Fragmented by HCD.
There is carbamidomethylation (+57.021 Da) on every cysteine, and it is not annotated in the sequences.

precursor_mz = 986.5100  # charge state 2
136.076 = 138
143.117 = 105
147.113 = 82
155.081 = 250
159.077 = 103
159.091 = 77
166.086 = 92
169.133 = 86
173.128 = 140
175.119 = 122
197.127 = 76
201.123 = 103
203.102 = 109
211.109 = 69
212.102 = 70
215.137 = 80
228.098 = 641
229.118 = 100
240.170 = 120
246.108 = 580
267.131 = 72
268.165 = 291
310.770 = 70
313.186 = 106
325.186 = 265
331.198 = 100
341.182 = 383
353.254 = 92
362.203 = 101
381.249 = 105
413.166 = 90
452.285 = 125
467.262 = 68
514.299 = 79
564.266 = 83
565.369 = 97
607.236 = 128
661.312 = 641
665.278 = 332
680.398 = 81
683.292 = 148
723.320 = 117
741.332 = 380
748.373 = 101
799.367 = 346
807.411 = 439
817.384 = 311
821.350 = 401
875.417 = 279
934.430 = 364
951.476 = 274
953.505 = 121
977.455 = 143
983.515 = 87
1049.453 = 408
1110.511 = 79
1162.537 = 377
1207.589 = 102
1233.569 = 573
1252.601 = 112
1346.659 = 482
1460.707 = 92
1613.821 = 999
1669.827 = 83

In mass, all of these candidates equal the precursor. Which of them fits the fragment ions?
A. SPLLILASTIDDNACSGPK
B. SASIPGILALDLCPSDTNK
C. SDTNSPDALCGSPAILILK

The answer is B.

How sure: 99%
What each peak is:
ion	m/z
y1	147.113
internal-PG	155.081
b2	159.077
internal-SI-CO	173.128
internal-SI	201.123
b3-H2O	228.098
internal-LD	229.118
b3	246.108
internal-IPG	268.165
b4-H2O	341.182
y3	362.203
internal-IPGI	381.249
internal-PGILA	452.285
y5	564.266
internal-PGILAL	565.369
y6	661.312
y15++	807.411
y7	821.350
y8	934.430
y9	1049.453
y10	1162.537
y11	1233.569
y12	1346.659
y15	1613.821